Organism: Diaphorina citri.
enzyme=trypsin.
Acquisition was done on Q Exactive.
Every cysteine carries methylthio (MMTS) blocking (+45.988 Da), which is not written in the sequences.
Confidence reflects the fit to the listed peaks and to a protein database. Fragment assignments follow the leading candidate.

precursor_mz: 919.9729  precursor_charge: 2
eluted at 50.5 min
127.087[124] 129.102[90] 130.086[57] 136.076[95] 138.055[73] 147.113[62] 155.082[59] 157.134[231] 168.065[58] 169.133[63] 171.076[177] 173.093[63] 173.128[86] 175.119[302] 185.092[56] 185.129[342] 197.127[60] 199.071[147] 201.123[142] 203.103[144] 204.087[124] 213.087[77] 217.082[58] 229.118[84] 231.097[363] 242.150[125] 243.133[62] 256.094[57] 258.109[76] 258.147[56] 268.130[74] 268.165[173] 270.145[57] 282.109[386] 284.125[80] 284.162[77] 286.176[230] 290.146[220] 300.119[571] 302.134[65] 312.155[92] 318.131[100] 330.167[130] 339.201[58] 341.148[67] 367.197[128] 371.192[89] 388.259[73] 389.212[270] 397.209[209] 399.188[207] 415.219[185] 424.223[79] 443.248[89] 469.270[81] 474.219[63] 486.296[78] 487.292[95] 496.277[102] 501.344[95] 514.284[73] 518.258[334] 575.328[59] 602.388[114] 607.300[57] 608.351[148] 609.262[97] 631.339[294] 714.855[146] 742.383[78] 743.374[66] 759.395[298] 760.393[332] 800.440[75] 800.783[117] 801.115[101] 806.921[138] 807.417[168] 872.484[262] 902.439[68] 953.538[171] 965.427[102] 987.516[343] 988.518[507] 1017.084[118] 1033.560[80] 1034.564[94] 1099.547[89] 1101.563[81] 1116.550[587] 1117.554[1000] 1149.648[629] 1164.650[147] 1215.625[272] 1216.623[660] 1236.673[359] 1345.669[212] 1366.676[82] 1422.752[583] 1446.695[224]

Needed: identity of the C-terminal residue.
Lysine (K)

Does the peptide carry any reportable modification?
No modifications to list.

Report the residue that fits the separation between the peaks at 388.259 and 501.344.
Peak-to-peak difference 113.085; matches leucine or isoleucine (L/I), residue mass 113.084.

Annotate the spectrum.
129.10 → y1-H2O
130.09 → y1-NH3
136.08 → Y immonium
147.11 → y1
199.07 → b2-H2O
217.08 → b2
258.15 → internal TVG
284.16 → internal SPV
300.12 → b3-H2O
318.13 → b3
371.19 → internal SPVS
388.26 → y3
399.19 → b4-H2O
474.22 → b5
501.34 → y4
575.33 → y10++
602.39 → y5
953.54 → y8
1149.65 → y10
1236.67 → y11
1422.75 → y13

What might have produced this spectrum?
DTTVGESPVSTYTLQIK
Conf.: 0.99